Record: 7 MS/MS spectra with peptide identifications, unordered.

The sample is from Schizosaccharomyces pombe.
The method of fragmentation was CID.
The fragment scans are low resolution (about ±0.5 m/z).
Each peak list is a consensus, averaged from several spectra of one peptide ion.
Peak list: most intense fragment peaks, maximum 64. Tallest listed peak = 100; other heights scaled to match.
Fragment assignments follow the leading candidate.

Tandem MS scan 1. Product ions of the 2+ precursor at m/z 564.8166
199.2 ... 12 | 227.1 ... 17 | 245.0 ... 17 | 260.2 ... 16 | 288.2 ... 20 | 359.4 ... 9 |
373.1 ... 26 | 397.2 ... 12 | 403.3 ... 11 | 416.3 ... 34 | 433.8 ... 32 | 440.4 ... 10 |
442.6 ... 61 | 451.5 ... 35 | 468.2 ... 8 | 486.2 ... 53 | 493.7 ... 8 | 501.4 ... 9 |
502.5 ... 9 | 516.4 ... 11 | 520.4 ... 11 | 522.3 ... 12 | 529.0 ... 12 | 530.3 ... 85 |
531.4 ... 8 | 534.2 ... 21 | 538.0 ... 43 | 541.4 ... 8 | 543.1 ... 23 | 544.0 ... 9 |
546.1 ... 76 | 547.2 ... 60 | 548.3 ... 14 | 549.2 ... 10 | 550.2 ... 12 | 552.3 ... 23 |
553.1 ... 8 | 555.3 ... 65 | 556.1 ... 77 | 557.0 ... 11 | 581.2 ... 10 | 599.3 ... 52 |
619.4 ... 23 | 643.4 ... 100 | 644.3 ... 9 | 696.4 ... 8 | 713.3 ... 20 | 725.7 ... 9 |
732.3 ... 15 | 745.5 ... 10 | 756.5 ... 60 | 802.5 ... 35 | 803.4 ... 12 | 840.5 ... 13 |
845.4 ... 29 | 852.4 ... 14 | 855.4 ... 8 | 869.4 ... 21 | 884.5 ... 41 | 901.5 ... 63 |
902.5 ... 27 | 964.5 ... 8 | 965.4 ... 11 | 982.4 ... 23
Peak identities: 260.2 [y2], 416.3 [y4], 530.3 [y5], 643.4 [y6], 756.5 [y7], 884.5 [y8], 245.0 [b2], 373.1 [b3], 486.2 [b4], 599.3 [b5], 713.3 [b6], 869.4 [b8], 982.4 [b9], 227.1 [b2-H2O], 468.2 [b4-H2O], 581.2 [b5-H2O], 696.4 [b6-NH3], 852.4 [b8-NH3], 964.5 [b9-H2O], 965.4 [b9-NH3], 556.1 [precursor-H2O 2+], 531.4 [y5 13C], 644.3 [y6 13C]
Ranked matches:
1. DEQLLNGVLK, probability 99%

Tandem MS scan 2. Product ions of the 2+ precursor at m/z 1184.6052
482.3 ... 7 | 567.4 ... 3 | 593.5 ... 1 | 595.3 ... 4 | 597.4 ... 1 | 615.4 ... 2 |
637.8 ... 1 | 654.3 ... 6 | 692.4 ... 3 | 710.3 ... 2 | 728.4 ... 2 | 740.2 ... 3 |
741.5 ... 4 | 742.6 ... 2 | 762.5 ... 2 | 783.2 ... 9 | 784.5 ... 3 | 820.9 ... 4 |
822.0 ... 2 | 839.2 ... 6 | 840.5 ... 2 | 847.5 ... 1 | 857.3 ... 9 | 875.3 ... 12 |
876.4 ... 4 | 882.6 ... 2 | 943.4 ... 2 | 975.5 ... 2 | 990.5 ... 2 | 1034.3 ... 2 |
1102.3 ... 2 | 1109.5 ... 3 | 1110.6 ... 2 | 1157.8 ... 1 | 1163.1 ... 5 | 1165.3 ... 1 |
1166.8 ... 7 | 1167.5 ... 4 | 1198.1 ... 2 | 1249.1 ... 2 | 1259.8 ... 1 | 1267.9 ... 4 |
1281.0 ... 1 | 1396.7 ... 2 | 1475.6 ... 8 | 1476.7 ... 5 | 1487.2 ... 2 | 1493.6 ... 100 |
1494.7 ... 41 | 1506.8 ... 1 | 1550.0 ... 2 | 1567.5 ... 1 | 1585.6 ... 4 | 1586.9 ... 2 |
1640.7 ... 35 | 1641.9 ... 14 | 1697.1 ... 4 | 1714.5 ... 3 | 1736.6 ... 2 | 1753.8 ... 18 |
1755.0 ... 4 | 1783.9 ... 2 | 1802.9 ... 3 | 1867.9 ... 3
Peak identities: 567.4 [y4], 654.3 [y5], 783.2 [y6], 1109.5 [y9], 1493.6 [y13], 1640.7 [y14], 820.9 [y14 2+], 1753.8 [y15], 990.5 [y17 2+], 615.4 [b6], 728.4 [b7], 875.3 [b8], 1585.6 [b15], 1475.6 [y13-H2O], 857.3 [b8-H2O], 876.4 [b8 13C], 1110.6 [y9 13C], 1494.7 [y13 13C], 1755.0 [y15 13C]
Ranked matches:
1. DSVSLILFPEGTNLVESTYQR, probability 99%

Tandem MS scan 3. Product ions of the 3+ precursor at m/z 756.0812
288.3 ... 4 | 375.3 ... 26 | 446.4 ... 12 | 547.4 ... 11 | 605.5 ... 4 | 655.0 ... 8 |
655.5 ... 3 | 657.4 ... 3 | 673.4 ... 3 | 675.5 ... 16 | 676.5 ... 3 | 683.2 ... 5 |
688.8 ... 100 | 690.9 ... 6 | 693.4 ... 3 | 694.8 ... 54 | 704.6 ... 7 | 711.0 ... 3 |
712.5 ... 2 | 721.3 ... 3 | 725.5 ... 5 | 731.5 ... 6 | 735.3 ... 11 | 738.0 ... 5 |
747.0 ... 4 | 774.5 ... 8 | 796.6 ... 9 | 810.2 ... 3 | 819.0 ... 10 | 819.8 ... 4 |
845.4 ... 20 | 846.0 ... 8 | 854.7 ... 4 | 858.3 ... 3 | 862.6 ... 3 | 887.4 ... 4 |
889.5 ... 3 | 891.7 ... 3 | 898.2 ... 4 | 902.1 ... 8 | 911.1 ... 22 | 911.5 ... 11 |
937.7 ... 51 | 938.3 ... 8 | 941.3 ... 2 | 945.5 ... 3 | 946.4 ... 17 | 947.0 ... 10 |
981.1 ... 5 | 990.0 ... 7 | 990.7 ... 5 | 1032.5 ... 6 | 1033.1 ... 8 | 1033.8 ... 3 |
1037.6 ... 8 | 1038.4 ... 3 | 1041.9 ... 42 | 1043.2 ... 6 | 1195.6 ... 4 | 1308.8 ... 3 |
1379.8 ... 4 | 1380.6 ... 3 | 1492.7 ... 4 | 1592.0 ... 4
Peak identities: 288.3 [y2], 375.3 [y3], 446.4 [y4], 547.4 [y5], 675.5 [y6], 774.5 [y7], 1041.9 [y20 2+], 605.5 [b6], 862.6 [b9], 1379.8 [b14], 747.0 [b15 2+], 1592.0 [b16], 796.6 [b16 2+], 911.1 [b18 2+], 946.4 [b19 2+], 990.0 [b20 2+], 657.4 [y6-H2O], 731.5 [b8-H2O], 738.0 [b15-H2O 2+], 902.1 [b18-H2O 2+], 937.7 [b19-H2O 2+], 981.1 [b20-H2O 2+], 1037.6 [b21-H2O 2+], 676.5 [y6 13C]
Ranked matches:
1. AIPPILSGLADDSELVQTASLR, probability 90%

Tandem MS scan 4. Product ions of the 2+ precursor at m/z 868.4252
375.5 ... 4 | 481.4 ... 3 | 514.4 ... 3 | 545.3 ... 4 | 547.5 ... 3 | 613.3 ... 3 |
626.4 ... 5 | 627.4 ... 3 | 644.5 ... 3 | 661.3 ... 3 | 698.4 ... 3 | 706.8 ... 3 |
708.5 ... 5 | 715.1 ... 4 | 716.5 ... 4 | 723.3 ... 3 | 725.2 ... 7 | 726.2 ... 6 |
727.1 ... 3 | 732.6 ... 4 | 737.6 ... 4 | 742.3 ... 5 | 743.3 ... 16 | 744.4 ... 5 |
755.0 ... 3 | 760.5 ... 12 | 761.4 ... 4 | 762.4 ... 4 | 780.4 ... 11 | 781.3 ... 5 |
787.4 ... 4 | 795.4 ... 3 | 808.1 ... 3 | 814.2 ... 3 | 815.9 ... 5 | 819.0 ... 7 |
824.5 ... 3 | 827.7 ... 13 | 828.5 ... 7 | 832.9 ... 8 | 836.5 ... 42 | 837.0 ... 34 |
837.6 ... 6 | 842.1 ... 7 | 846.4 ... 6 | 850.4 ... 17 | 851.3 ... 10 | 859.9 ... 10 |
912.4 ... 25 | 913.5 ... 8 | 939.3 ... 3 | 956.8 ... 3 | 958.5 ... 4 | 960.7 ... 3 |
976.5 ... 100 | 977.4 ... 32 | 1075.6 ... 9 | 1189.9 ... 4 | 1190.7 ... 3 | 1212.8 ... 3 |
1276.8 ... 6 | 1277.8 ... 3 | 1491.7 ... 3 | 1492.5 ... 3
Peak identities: 723.3 [y6], 780.4 [y7], 976.5 [y9], 1075.6 [y10], 1276.8 [y12], 1491.7 [y14], 661.3 [b6], 760.5 [b7], 958.5 [y9-H2O], 742.3 [b7-H2O], 743.3 [b7-NH3], 744.4 [b7-NH3 13C], 761.4 [b7 13C], 781.3 [y7 13C], 977.4 [y9 13C], 1277.8 [y12 13C]
Ranked matches:
1. FPTNSNVPVGNSM[Oxidation]SIR, probability 99%

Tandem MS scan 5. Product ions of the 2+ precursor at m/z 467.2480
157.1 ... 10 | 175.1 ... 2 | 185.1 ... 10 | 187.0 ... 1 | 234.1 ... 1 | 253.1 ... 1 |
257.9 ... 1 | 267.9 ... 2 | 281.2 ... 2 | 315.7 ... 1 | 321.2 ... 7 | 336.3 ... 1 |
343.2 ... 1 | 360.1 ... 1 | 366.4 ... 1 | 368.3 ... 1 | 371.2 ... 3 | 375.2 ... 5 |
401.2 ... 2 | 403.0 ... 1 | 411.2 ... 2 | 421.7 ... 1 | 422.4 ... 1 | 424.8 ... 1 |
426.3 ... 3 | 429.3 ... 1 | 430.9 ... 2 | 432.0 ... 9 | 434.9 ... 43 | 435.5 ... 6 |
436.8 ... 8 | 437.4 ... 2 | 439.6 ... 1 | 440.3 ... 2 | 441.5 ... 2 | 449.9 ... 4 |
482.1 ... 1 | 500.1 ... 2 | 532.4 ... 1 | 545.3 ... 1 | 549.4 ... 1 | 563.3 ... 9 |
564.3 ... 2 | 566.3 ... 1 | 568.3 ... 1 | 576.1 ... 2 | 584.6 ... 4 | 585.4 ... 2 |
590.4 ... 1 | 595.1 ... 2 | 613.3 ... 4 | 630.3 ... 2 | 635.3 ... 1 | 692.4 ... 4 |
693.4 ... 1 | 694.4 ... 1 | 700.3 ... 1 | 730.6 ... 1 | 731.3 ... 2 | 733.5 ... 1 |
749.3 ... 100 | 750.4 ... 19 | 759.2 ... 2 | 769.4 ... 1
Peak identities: 321.2 [y3], 563.3 [y5], 692.4 [y6], 749.3 [y7], 375.2 [y7 2+], 432.0 [y8 2+], 185.1 [b2], 371.2 [b4], 613.3 [b6], 731.3 [y7-H2O], 157.1 [a2], 564.3 [y5 13C], 693.4 [y6 13C], 750.4 [y7 13C]
Ranked matches:
1. ALGEEISSK, probability 99%

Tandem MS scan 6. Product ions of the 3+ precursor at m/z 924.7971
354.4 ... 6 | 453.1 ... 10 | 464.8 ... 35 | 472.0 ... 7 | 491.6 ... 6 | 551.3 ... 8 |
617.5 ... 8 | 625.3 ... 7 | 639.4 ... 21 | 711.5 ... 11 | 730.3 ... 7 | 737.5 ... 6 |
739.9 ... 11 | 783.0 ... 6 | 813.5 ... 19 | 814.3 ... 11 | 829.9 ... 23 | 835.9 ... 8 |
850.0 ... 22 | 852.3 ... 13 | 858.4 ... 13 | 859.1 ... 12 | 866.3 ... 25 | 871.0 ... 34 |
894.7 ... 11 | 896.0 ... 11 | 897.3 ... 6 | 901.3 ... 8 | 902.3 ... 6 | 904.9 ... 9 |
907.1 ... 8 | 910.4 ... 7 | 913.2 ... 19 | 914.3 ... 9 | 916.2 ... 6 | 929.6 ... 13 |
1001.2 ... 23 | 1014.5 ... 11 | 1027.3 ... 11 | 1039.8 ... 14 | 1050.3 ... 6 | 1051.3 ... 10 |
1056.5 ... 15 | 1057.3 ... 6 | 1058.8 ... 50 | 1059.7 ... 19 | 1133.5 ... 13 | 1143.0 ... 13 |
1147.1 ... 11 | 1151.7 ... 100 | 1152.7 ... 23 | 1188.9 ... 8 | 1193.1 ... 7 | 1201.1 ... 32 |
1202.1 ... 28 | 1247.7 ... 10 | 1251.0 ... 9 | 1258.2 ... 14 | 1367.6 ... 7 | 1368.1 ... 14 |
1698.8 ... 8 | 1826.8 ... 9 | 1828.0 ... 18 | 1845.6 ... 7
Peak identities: 617.5 [y5], 730.3 [y6], 464.8 [y8 2+], 1056.5 [y9], 711.5 [y12 2+], 739.9 [y13 2+], 871.0 [y15 2+], 1001.2 [y17 2+], 1058.8 [y18 2+], 1151.7 [y19 2+], 1201.1 [y20 2+], 859.1 [b14 2+], 910.4 [y8-H2O], 453.1 [b4-H2O], 639.4 [b5-H2O], 901.3 [b7-H2O], 1014.5 [b8-H2O], 1698.8 [b14-H2O], 850.0 [b14-H2O 2+], 1826.8 [b15-H2O], 813.5 [y14 2+ or y7-H2O], 1057.3 [y9 13C]
Ranked matches:
1. EEIVWDFIDFGHDLQPTIDLIEK, probability 99%

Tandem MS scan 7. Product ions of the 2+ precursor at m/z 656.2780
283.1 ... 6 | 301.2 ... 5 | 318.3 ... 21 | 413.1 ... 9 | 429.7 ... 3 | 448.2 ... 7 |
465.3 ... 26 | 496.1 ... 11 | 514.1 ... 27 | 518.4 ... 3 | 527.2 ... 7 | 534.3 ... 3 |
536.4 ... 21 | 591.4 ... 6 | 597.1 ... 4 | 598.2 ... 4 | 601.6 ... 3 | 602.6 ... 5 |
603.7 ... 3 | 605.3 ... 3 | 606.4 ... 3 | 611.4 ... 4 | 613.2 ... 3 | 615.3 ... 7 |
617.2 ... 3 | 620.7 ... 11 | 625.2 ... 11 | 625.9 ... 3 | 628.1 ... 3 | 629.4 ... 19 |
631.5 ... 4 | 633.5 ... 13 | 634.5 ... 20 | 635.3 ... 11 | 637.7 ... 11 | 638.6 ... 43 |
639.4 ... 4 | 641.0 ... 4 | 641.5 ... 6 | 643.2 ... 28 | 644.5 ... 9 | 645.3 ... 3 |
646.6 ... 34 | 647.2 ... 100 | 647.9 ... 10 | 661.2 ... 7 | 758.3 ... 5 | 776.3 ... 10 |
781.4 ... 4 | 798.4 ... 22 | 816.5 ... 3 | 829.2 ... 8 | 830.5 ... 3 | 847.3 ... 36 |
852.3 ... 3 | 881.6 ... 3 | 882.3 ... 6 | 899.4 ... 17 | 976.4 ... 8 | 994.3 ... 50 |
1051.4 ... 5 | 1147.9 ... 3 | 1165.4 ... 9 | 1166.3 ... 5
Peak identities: 318.3 [y3], 465.3 [y4], 798.4 [y7], 899.4 [y8], 413.1 [b4], 514.1 [b5], 661.2 [b6], 776.3 [b7], 847.3 [b8], 994.3 [b9], 1051.4 [b10], 1165.4 [b11], 301.2 [y3-NH3], 448.2 [y4-NH3], 781.4 [y7-NH3], 882.3 [y8-NH3], 496.1 [b5-H2O], 643.2 [b6-H2O], 758.3 [b7-H2O], 829.2 [b8-H2O], 976.4 [b9-H2O], 536.4 [y5 or y10 2+], 647.2 [precursor-H2O 2+], 1166.3 [b11 13C]
Ranked matches:
1. E[Glu->pyro-Glu]EGDTFDAFGNK, probability 99%